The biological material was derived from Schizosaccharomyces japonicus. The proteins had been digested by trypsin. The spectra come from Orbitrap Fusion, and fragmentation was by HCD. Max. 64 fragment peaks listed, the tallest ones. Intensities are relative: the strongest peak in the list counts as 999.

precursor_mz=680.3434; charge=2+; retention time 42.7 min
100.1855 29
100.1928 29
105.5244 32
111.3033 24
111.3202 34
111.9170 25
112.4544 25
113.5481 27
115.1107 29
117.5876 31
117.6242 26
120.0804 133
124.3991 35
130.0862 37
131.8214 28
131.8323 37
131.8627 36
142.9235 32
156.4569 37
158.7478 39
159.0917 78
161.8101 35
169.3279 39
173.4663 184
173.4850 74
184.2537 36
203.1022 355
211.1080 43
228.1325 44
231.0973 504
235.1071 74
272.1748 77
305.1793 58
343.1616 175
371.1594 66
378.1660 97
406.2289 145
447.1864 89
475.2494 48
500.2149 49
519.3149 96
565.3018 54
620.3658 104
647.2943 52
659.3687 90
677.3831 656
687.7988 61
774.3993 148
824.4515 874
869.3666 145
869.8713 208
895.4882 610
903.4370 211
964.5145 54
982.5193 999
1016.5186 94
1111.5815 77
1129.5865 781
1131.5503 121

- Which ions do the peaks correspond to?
  305.1793 y3; 406.2289 y4; 519.3149 y5; 620.3658 y6; 677.3831 y7; 824.4515 y8; 895.4882 y9; 982.5193 y10; 1129.5865 y11; 565.3018 y11 2+; 231.0973 b2; 378.1660 b3; 130.0862 y1-NH3; 659.3687 y7-H2O; 964.5145 y10-H2O; 1111.5815 y11-H2O; 447.1864 b4-H2O; 203.1022 a2; 235.1071 int. FS; 120.0804 imm. F

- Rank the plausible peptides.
  TEFSAFGTITSAK
Match confidence: 99%
Could also be: -

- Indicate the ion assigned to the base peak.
  m/z 982.5193 is y10: the last 10 residues (SAFGTITSAK), charge 1+.